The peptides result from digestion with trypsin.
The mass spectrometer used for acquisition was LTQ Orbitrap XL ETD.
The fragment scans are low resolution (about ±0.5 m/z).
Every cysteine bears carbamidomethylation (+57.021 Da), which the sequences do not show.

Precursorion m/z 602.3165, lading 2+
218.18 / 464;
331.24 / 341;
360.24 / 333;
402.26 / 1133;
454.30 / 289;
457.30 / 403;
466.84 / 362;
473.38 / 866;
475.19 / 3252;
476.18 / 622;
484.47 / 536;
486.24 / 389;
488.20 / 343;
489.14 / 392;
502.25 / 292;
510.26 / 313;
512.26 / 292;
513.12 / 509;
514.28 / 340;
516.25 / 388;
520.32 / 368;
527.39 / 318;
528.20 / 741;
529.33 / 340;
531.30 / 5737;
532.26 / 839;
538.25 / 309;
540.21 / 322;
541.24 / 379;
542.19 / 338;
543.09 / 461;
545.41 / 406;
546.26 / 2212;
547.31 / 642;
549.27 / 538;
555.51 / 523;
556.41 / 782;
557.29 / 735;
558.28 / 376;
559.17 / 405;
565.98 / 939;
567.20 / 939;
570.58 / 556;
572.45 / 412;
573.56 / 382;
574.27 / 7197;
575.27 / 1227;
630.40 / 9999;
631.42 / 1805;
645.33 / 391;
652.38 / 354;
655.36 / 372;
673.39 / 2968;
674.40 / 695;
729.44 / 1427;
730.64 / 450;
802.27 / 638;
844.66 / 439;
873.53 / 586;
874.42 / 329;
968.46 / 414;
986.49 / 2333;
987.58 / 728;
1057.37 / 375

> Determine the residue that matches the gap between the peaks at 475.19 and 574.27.
gap=99.08; residue=valine (V); residue mass=99.07

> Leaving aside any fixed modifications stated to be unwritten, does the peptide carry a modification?
Yes. Present: cyclisation to pyroglutamate on the N-terminus.

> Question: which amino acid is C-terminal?
K = lysine.

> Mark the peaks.
y2 = 218.18 | y3 = 331.24 | b3 = 360.24 | y4 = 402.26 | y9++ = 473.38 | b4 = 475.19 | b4 isotope = 476.18 | y5 = 531.30 | y5 isotope = 532.26 | a5 = 546.26 | b5 = 574.27 | b5 isotope = 575.27 | y6 = 630.40 | y6 isotope = 631.42 | a6 = 645.33 | b6-H2O = 655.36 | b6 = 673.39 | b6 isotope = 674.40 | y7 = 729.44 | y7 isotope = 730.64 | b8 = 873.53 | b8 isotope = 874.42 | b9-H2O = 968.46 | b9 = 986.49 | b9 isotope = 987.58

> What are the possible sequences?
[Gln->pyro-Glu]-QFTDVVEAIAK
Confidence: very strong

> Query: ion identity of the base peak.
The annotation at m/z 630.40 is y6, which stands for the last 6 residues (VEAIAK), charge 1+.

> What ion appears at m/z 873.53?
mz=873.53; ion=b8; description=the first 8 residues (QFTDVVEA), charge 1+

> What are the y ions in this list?
y2, y3, y4, y5, y6, y7 and y9.

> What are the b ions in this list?
b3, b4, b5, b6, b8 and b9.